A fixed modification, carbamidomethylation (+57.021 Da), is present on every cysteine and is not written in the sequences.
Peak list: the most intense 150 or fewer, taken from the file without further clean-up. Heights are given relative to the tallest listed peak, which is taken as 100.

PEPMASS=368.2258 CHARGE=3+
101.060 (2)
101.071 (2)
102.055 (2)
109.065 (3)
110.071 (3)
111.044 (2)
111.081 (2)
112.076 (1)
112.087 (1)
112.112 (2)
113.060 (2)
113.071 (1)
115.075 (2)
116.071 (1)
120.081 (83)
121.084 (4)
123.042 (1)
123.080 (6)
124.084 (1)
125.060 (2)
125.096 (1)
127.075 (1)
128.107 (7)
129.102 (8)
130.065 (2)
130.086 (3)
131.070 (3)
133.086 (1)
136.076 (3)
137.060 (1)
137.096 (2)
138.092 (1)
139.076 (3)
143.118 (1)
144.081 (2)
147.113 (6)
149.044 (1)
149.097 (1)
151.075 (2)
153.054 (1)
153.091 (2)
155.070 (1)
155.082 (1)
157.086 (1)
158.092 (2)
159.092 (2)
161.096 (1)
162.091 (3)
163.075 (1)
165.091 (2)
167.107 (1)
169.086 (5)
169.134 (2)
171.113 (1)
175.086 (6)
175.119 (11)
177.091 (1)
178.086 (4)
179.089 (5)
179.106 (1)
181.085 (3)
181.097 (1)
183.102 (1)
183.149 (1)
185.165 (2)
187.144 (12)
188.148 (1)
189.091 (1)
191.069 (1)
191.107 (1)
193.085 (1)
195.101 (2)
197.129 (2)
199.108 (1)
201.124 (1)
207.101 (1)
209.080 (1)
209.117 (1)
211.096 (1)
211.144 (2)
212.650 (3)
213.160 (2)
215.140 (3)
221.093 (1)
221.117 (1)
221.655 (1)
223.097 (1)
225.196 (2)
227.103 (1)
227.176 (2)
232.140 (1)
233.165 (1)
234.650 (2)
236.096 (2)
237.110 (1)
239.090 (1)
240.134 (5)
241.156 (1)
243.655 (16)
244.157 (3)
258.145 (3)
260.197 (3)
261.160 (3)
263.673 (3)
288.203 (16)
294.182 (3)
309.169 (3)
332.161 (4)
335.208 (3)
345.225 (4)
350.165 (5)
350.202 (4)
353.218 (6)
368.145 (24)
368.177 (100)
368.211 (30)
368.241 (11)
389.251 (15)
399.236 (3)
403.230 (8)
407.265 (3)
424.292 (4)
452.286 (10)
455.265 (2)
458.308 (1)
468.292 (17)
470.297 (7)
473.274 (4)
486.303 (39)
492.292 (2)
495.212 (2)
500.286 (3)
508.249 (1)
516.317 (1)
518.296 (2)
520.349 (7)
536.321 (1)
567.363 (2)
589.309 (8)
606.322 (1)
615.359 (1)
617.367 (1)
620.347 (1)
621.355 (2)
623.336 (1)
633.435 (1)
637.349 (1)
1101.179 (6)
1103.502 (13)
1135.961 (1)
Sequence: EKLVFPTLR
Match probability: 0.99
Also possible: n/a
PTMs: none; Monoisotopic mass: 1101.6546 Da; Error: +0.9 ppm; Intensity explained: 38%; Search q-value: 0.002; Residues whose order the peaks leave open: E1-K2, L3-V4
Fragment annotation:
120.081,imm. F
486.303,y4
468.292,y4-H2O
288.203,y2
243.655,y4^2+
389.251,y3
187.144,internal TL-CO
175.119,y1
452.286,b4-H2O
470.297,b4
353.218,b3-H2O
240.134,b2-H2O
121.084,imm. F isotope
215.140,internal TL
258.145,b2
244.157,y4^2+ isotope
185.165,internal LV-CO
197.129,internal TL-H2O
213.160,internal LV
234.650,y4-H2O^2+
158.092,y1-NH3
102.055,a1
188.148,internal TL-CO isotope
615.359,y5-H2O
617.367,b5
112.087,imm. R-NH3
181.097,internal PT-H2O
199.108,internal PT
171.113,internal PT-CO

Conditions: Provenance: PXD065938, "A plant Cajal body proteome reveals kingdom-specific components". Sample origin: Nicotiana benthamiana. Sample details: material: leaf nuclear fractions and isolated Cajal bodies; extract: fluorescence-activated sorted nuclei and particles, crosslink reversed; method: label-free, Orbitrap Exploris 480, top20 HCD; pooled peak list. Proteolysis: trypsin. Processing: isotope clusters collapsed and converted to charge 1; other peaks left as measured.